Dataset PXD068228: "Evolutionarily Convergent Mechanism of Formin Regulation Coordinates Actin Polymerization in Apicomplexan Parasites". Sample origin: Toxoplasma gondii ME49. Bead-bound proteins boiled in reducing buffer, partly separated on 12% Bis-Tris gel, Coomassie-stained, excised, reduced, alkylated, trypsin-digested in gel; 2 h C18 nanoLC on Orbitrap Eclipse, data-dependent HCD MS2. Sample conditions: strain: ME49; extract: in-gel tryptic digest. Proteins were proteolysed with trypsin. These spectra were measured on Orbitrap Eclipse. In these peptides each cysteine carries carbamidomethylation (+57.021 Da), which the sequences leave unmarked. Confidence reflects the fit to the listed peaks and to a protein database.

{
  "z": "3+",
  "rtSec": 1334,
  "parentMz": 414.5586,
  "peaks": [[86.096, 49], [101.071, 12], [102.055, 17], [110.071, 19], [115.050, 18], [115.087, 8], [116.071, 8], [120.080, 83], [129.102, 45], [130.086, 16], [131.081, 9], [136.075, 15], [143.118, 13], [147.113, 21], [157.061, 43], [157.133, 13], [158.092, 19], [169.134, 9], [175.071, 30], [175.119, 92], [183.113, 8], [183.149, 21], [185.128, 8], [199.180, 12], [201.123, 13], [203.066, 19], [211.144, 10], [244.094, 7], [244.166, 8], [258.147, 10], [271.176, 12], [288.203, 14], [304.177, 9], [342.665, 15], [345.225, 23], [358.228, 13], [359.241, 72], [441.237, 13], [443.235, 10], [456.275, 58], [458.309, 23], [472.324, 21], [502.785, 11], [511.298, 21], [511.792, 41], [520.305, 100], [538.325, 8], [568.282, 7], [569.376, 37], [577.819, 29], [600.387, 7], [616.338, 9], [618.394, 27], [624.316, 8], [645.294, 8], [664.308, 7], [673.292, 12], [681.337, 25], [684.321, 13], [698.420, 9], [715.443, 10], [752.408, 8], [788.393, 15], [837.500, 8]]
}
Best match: SDQGREPIALR - 0.99
Modifications: none; Formula: C51H88N18O18; Matched intensity: 54%; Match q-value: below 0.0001; Protein: AP2 domain transcription factor AP2XII-4 (AP2XII4, A0A125YU40); Position in protein: 3202-3212; Taxon: Toxoplasma gondii; Precursor neutral mass: 1240.654 Da; Order not shown by the fragments: G4-R5
Annotation: 86.10: L/I immonium | 101.07: Q immonium | 102.06: E immonium | 157.13: internal IA-CO | 158.09: y1-NH3 | 175.07: a2 | 175.12: y1 | 183.15: internal PI-CO | 185.13: internal IA | 203.07: b2 | 211.14: internal PI | 244.09: internal DQ | 271.18: y2-NH3 | 288.20: y2 | 359.24: y3 | 456.28: y8 2+ | 472.32: y4 | 511.30: y9-H2O 2+ | 511.79: y9-NH3 2+ | 520.31: y9 2+ | 569.38: y5 | 577.82: y10 2+ | 645.29: a6 | 673.29: b6 | 698.42: y6 | 837.50: y7-NH3